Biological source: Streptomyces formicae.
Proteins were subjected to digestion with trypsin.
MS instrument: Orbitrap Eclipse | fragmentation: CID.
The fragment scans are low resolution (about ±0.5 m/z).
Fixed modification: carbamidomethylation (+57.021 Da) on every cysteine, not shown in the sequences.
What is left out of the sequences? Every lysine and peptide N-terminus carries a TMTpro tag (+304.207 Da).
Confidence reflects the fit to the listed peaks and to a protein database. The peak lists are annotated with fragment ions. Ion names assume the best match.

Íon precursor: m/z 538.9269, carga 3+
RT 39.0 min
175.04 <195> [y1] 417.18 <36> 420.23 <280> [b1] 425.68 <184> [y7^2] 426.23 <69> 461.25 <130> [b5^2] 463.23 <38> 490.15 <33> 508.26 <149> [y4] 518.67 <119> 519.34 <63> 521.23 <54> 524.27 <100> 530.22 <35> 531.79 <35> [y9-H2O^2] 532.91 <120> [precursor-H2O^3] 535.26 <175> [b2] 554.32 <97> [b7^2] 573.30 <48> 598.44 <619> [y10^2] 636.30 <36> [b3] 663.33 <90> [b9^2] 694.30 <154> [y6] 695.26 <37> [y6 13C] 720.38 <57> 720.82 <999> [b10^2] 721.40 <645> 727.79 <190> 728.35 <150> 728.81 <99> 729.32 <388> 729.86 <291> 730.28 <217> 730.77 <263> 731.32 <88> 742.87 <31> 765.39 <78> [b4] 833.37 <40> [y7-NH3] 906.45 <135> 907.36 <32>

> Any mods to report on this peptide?
No modifications to list.

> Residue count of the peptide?
Number of residues: 11.

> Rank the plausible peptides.
DDTERGEFADR
Match confidence: high